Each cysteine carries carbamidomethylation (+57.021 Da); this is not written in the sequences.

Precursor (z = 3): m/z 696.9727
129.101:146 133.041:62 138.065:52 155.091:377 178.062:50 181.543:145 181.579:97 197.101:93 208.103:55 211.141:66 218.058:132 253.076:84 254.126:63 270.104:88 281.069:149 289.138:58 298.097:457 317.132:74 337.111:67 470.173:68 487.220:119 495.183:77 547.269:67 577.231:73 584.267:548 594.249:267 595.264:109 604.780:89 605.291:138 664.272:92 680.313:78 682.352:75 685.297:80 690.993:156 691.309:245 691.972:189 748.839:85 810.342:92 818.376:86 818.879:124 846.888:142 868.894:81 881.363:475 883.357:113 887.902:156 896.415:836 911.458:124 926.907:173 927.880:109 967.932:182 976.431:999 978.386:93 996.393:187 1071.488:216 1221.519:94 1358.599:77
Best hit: HCGVGGRGSPKDATDRCCV - 90%
Chemical formula: C80H133N31O29S3
Calculated mass: 2087.9048 Da
Mass error: -4.1 ppm
Matched intensity: 52%
Source protein: Phospholipase A2, membrane associated (PLA2G2A, P14555)
Stretches of unproven order: G5-S9, P10-K11, A13-D15, R16-V19
Assigned peaks:
ion	m/z
y18++	976.431
y17++	896.415
y7	881.363
b2	298.097
y4	594.249
parent-NH3+++	691.309
y8	996.393
y18-NH3++	967.932
y17-NH3++	887.902
internal-CG	218.058
y15++ 13C	818.879
y10	1221.519
y8-H2O	978.386
b12++	604.780
a2	270.104
y15++	818.376
y4-NH3	577.231
b11++	547.269
b3-H2O	337.111
imm. C(cam)	133.041
b3++	178.062

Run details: The sample material stems from Homo sapiens. Endogenous (native) tear fluid peptides were profiled to characterise circulating O-glycopeptides and how O-glycan proximity affects proteolytic cleavage. Tear fluid from two individual donors and one pooled sample was analysed label-free without enzymatic digestion. Experimental condition: material: tear fluid; extract: endogenous peptides (10 kDa filtrate). No digest: the peptides were measured without adding a protease. Fragmentation: HCD; instrument: Orbitrap Eclipse.